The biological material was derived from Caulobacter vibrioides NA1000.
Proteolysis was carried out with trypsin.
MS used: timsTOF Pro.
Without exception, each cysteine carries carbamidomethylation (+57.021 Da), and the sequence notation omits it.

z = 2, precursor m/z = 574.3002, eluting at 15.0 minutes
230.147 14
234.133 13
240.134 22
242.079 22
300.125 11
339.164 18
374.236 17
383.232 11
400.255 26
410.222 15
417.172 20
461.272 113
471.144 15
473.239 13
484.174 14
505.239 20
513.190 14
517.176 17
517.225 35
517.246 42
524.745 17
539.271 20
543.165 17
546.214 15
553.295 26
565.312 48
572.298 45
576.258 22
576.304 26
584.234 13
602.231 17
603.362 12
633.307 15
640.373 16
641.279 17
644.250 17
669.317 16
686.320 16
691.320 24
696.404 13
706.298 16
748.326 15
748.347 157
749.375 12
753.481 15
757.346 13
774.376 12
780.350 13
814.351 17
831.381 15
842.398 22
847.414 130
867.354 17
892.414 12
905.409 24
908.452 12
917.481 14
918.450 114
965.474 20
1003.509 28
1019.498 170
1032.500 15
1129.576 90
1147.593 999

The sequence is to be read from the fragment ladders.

With a charge of 2+, the precursor at m/z 574.3002 amounts to 1146.586 Da as a neutral molecule.

Series: y; read from: C-terminus; start: water plus a proton (19.018):
y 374.236: +355.218 = a stretch of undetermined residues
y 461.272: +87.036 = S
y 576.304: +115.032 = D
y 691.320: +115.016 = D
y 748.347: +57.027 = G
y 847.414: +99.067 = V
y 918.450: +71.036 = A
y 1019.498: +101.048 = T
Interval from the last y ion to the full peptide (MH+): 128.10 = K

The b series is read from the N-terminus and starts from a proton (1.007):
b2 230.147: +229.140 = a gap that may be K + T (this step gives no order)
b4 400.255: +170.108 = a gap that may be A + V, or G + L/I (this step gives no order)
b6 572.298: +172.043 = a gap that may be D + G (this step gives no order)
b 831.381: +259.083 = a gap that may be C(+57.02) + V, or M + Q (this step gives no order)
(MH+ - H2O) less the final b ion: 298.20 = a stretch of undetermined residues

Across the two ladders, b 831.381 to the complement of y 374.236: 57.02 = G

From these steps alone: KTAVGDDSG[gap 298.20].

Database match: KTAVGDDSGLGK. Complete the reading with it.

298.20: LGK, 298.200 by calculation
Its calculated mass is 1146.588 Da, and the precursor gives 1146.586.

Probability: 0.99
Fragment annotation: 230.147: b2; 374.236: y4; 383.232: b4-NH3; 400.255: b4; 461.272: y5; 572.298: b6; 576.304: y6; 669.317: b7-H2O; 691.320: y7; 748.347: y8; 757.346: b8-NH3; 814.351: b9-NH3; 831.381: b9; 847.414: y9; 918.450: y10; 1019.498: y11; 1147.593: parent